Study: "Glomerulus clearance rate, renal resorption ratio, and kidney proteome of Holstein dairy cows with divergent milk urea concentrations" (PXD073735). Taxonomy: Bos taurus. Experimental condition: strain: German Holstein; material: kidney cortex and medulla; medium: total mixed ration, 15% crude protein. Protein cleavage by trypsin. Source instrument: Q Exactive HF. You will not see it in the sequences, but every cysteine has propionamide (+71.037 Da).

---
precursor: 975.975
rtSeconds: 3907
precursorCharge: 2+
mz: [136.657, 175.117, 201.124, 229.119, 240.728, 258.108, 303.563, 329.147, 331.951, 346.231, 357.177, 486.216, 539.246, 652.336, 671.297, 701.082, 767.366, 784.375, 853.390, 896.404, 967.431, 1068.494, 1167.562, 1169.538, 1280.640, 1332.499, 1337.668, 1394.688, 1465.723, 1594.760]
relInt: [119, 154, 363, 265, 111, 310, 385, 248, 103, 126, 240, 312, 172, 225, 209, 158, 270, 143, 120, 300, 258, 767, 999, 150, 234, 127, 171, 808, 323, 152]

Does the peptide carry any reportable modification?
Nope.

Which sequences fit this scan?
DIQEAGGIVTAEDLNSYR (prob. 99%)

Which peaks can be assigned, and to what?
175.117 (y1); 201.124 (a2); 229.119 (b2); 258.108 (int QE); 329.147 (int QEA); 357.177 (b3); 486.216 (b4); 539.246 (b5-H2O); 652.336 (y5); 671.297 (b7); 767.366 (y6); 784.375 (b8); 853.390 (y16-NH3 2+); 896.404 (y7); 967.431 (y8); 1068.494 (y9); 1167.562 (y10); 1280.640 (y11); 1337.668 (y12); 1394.688 (y13); 1465.723 (y14); 1594.760 (y15)

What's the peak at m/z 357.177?
m/z 357.177 is labelled b3, which refers to the first 3 residues (DIQ), charge 1+.

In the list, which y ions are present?
y1, y5, y6, y7, y8, y9, y10, y11, y12, y13, y14 and y15.